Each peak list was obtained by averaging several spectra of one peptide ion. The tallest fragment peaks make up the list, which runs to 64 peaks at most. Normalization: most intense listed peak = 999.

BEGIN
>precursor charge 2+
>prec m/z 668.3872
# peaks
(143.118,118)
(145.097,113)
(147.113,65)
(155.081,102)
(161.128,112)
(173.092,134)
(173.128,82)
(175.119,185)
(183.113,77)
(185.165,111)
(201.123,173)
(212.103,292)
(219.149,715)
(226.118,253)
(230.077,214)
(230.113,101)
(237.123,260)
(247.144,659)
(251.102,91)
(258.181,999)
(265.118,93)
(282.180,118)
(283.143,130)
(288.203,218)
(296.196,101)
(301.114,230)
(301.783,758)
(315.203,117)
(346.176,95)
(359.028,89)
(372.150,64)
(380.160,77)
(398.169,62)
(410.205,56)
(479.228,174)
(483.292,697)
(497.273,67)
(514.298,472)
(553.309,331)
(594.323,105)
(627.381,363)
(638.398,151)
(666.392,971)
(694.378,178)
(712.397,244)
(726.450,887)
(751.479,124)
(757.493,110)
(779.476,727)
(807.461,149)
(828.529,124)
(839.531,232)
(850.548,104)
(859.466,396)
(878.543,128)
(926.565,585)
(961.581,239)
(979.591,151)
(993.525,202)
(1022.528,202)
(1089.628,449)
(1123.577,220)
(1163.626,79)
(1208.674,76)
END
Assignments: y1 = 175.119, a2 = 219.149, b2 = 247.144, y2 = 288.203, int FYS-18 = 380.160, int FYS = 398.169, b3 = 410.205, b4-18 = 479.228, y4-17 = 497.273, y4 = 514.298, y5 = 627.381, y6 = 726.450, y7 = 839.531, y8 = 926.565, y9 = 1089.628
Proposed peptides: {"VFYSIVLPEIR": "very high"}
Modifications: none | Share of listed intensity explained: 33% | Protein: Phosphoenolpyruvate synthase regulatory protein (ppsR, P0A8A4) | Species: Escherichia coli

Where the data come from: The sample was sourced from Escherichia coli. Fragmentation type: HCD.